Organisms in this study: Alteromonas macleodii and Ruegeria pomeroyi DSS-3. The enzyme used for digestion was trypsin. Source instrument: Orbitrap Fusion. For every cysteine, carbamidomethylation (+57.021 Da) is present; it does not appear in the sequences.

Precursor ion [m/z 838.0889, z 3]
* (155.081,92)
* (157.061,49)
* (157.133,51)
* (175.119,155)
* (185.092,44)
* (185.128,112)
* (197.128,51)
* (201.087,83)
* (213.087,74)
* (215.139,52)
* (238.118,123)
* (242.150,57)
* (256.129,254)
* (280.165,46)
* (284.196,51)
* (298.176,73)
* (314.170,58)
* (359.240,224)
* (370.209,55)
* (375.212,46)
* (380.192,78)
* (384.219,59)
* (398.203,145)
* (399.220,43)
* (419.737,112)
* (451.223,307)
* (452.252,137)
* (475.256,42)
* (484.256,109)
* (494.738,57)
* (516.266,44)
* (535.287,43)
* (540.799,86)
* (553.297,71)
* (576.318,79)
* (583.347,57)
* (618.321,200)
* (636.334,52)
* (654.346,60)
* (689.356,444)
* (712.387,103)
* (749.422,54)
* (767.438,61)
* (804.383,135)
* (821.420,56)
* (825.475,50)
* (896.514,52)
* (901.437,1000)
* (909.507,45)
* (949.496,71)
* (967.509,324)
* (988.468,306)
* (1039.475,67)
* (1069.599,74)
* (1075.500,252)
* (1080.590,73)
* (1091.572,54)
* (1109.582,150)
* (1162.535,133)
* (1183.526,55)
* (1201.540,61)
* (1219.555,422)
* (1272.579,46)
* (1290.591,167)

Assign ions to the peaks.
155.081 internal-PG | 157.133 internal-LA-CO | 175.119 y1 | 185.092 internal-SP | 185.128 internal-LA | 197.128 internal-PV | 201.087 internal-AE | 213.087 internal-PD | 215.139 internal-TL | 238.118 internal-PGT-H2O | 242.150 internal-LAG | 256.129 internal-PGT | 280.165 internal-TPV-H2O | 298.176 internal-TPV | 314.170 internal-LAE | 359.240 y3 | 370.209 a5 | 380.192 b5-H2O | 398.203 b5 | 399.220 internal-TPVT | 451.223 y9(2+) | 452.252 internal-PGTPV | 494.738 y10(2+) | 553.297 internal-PGTPVT | 576.318 b7-H2O | 583.347 internal-PVTTLA | 618.321 y6 | 689.356 y7 | 804.383 y8 | 901.437 y9 | 909.507 b10 | 988.468 y10 | 1075.500 y11 | 1091.572 b12-H2O | 1109.582 b12 | 1162.535 y12 | 1201.540 y13-H2O | 1219.555 y13 | 1272.579 y14-H2O | 1290.591 y14

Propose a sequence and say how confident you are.
  AAPGTPVTTLAELAGSSSPDAGSDALR - 99%

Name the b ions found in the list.
b5, b10 and b12.